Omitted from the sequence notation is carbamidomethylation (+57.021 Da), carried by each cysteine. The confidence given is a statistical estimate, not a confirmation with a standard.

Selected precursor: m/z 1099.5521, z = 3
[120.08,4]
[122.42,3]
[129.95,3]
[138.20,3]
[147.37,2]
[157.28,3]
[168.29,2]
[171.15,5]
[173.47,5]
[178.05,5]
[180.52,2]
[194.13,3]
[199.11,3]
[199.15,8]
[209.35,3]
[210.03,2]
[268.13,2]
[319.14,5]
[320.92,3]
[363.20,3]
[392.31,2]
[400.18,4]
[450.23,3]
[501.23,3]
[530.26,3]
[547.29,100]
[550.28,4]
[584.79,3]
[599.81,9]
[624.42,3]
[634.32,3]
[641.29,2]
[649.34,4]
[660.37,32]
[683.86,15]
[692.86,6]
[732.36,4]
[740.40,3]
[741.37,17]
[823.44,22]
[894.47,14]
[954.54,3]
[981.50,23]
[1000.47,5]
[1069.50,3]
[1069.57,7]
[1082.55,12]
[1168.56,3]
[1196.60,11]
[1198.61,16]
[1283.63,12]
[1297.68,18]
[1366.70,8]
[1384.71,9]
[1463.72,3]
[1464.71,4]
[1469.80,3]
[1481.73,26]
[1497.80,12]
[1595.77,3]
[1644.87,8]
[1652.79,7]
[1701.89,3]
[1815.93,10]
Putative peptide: VVVGIRDTNDEVSLFGNPTSNTSAYLPSSTR
Assignment confidence: 99%
PTMs: none
Molecular formula: C141H226N40O51
Intensity explained: 88%
From protein: S-layer protein (KsCSTR_09970, A0A6G7GLF5)
Taxon: Kuenenia stuttgartiensis
Order taken from the database: V3-R6, D7-N9, P18-T19, S29-R31
What each peak is: 120.08 = imm(F); 171.15 = a2; 199.11 = int PT; 199.15 = b2; 319.14 = int FGN; 363.20 = y3; 400.18 = int NPTS; 450.23 = y4; 501.23 = int PTSNT; 530.26 = y5-NH3; 547.29 = y5; 599.81 = b11++; 624.42 = b6; 649.34 = b12++; 660.37 = y6; 683.86 = b13-H2O++; 692.86 = b13++; 732.36 = y14-H2O++; 740.40 = b14-H2O++; 741.37 = y14++; 823.44 = y7; 894.47 = y8; 954.54 = b9; 981.50 = y9; 1069.57 = b10; 1082.55 = y10; 1196.60 = y11; 1198.61 = b11; 1283.63 = y12; 1297.68 = b12; 1366.70 = b13-H2O; 1384.71 = b13; 1463.72 = y14-H2O; 1464.71 = y14-NH3; 1469.80 = a14; 1481.73 = y14; 1497.80 = b14; 1595.77 = y15; 1644.87 = b15; 1652.79 = y16; 1701.89 = b16; 1815.93 = b17

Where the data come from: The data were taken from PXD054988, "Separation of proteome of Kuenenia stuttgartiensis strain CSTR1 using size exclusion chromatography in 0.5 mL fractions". Organism of origin: Candidatus Kuenenia stuttgartensis. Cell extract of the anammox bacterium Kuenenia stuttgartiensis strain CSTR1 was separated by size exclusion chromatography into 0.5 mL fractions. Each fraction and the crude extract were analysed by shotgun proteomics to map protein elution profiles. Sample conditions: run type: fraction series; strain: CSTR1; material: cell extract; extract: size exclusion fraction F4 (0.5 mL); fraction: F4. Cleavage enzyme: trypsin. Instrument: Orbitrap Fusion, HCD.